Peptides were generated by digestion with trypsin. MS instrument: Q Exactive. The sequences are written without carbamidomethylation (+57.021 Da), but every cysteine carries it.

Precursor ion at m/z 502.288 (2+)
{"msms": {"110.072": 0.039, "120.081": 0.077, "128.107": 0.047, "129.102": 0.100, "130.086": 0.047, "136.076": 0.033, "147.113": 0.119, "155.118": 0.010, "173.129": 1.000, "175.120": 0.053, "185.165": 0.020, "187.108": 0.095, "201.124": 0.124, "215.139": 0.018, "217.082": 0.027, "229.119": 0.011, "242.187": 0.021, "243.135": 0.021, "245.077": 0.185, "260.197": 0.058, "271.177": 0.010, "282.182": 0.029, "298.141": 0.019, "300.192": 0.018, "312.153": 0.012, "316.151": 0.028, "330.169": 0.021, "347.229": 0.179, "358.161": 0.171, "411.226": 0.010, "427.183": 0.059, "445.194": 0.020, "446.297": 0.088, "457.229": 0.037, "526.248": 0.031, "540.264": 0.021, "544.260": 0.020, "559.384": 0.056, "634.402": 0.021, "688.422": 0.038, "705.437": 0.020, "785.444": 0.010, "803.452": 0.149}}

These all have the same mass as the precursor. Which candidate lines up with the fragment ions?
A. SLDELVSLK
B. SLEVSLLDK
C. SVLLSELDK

Option A. Counting the matched b and y ions gives 10 for A, 4 for B and 3 for C.

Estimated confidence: high
Peaks accounted for: y1-H2O at 129.102 | y1-NH3 at 130.086 | y1 at 147.113 | a2 at 173.129 | int(VS) at 187.108 | b2 at 201.124 | y4-NH3++ at 215.139 | int(DE-CO) at 217.082 | int(LD) at 229.119 | y2-H2O at 242.187 | int(EL) at 243.135 | int(DE) at 245.077 | y2 at 260.197 | int(LVS-H2O) at 282.182 | b3-H2O at 298.141 | int(LVS) at 300.192 | b3 at 316.151 | y3 at 347.229 | int(LDE) at 358.161 | b4-H2O at 427.183 | b4 at 445.194 | y4 at 446.297 | int(DELV) at 457.229 | b5-H2O at 540.264 | y5 at 559.384 | y6 at 688.422 | y7-H2O at 785.444 | y7 at 803.452